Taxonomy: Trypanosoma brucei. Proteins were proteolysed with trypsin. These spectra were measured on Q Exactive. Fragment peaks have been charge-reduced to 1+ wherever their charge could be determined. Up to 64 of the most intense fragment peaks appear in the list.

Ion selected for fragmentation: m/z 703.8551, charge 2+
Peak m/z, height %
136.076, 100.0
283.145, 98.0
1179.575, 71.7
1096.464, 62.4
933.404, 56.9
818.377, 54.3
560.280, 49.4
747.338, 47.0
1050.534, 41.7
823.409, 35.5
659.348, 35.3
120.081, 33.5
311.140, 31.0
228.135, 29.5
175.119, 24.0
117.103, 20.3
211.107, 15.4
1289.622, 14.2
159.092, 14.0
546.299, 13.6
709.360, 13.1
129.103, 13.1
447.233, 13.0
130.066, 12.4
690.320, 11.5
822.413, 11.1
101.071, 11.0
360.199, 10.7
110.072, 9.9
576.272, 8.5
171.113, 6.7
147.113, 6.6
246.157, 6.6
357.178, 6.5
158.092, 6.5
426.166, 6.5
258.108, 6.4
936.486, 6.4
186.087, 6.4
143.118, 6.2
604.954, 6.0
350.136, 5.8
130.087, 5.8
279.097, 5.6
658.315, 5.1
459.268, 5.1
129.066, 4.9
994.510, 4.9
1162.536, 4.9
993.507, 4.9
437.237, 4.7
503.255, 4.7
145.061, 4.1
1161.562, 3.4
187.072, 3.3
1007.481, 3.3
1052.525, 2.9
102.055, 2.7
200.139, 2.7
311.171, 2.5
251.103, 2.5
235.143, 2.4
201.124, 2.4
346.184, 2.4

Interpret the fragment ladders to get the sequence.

Precursor m/z 703.8551, charge 2+, neutral mass 1405.696 Da.

y series, reading in from the C-terminus, initial value water plus a proton (19.018):
y1 175.119: +156.101 = R
y3 360.199: +185.080 = a gap, perhaps A + N, or G + Q
y4 459.268: +99.069 = V
y5 546.299: +87.031 = S
y6 709.360: +163.061 = Y
y7 823.409: +114.049 = N
y8 936.486: +113.077 = L/I
y9 993.507: +57.021 = G
y10 1050.534: +57.027 = G
y11 1179.575: +129.041 = E
How far from the last y ion to MH+? 227.13 = a gap, perhaps A + R, or L/I + N, or Q + V

b ions, from the N-terminus, starting at a proton (1.007):
b2 228.135: +227.128 = a gap, perhaps A + R, or L/I + N, or Q + V
b3 357.178: +129.043 = E

Putting the steps together: [227.128]EGGLNYSV[185.080]R. This is not a full sequence. Mass does not tell L from I, so L stands for either.

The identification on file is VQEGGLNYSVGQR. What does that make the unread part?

VQ accounts for the 227.128 gap (calc. 227.127).
GQ accounts for the 185.080 gap (calc. 185.080).
Whole peptide: calculated 1405.695 Da, measured 1405.696.

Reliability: confident
Peak identities: 101.07 Imm-Q, 102.06 Imm-E, 136.08 Imm-Y, 158.09 y1-NH3, 175.12 y1, 200.14 a2, 211.11 b2-NH3, 228.14 b2, 346.18 y6-H2O(2+), 357.18 b3, 360.20 y3, 459.27 y4, 546.30 y5, 709.36 y6, 823.41 y7, 936.49 y8, 993.51 y9, 994.51 y9 isotope, 1050.53 y10, 1161.56 y11-H2O, 1162.54 y11-NH3, 1179.58 y11, 1289.62 y12-H2O